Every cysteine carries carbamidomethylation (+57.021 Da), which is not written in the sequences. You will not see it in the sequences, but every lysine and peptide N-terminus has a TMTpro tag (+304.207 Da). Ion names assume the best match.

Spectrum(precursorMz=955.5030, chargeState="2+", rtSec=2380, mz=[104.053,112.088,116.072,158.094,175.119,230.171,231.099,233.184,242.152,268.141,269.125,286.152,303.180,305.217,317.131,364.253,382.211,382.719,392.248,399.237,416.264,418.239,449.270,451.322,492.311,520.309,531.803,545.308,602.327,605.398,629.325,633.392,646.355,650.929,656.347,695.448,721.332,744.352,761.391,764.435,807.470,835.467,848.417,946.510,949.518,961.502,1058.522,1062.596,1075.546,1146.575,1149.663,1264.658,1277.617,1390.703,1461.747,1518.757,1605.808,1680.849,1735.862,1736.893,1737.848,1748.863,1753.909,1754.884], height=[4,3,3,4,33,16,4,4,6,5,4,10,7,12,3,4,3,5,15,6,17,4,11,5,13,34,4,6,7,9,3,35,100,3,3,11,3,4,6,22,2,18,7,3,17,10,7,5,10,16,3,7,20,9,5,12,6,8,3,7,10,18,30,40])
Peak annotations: 175.119 [y1 +R] | 303.180 [y2 +Q] | 416.264 [y3 +I] | 545.308 [y4 +E] | 646.355 [y5 +T] | 761.391 [y6 +D] | 848.417 [y7 +S] | 961.502 [y8 +L] | 1075.546 [y9 +N] | 1146.575 [y10 +A] | 1277.617 [y11 +M] | 1390.703 [y12 +I] | 1461.747 [y13 +A] | 1518.757 [y14 +G] | 392.248 [b1 +S] | 449.270 [b2 +G] | 520.309 [b3 +A] | 633.392 [b4 +I] | 764.435 [b5 +M] | 835.467 [b6 +A] | 949.518 [b7 +N] | 1062.596 [b8 +L] | 1264.658 [b10 +SD] | 158.094 [y1-NH3] | 286.152 [y2-NH3] | 399.237 [y3-NH3] | 629.325 [y5-NH3] | 744.352 [y6-NH3] | 1058.522 [y9-NH3] | 364.253 [a1] | 492.311 [a3] | 605.398 [a4] | 946.510 [precursor-H2O^2+] | 231.099 [int. TE] | 242.152 [int. IQ] | 317.131 [int. MAN] | 104.053 [immonium M] | 112.088 [immonium R-NH3] | 305.217 [whole tag]
Best candidate: SGAIMANLSDTEIQR
Confidence in the match: secure, 99%
Formula: C73[13C]7H137N21[15N]2O28S; Protein match: Liprin-alpha-3 (Ppfia3, P60469); Taxon: Mus musculus

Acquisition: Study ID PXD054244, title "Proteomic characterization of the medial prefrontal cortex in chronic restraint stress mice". This sample is of Mus musculus origin. Conditions of this sample: material: medial prefrontal cortex. Cleaved with trypsin. Acquired on Orbitrap Fusion Lumos.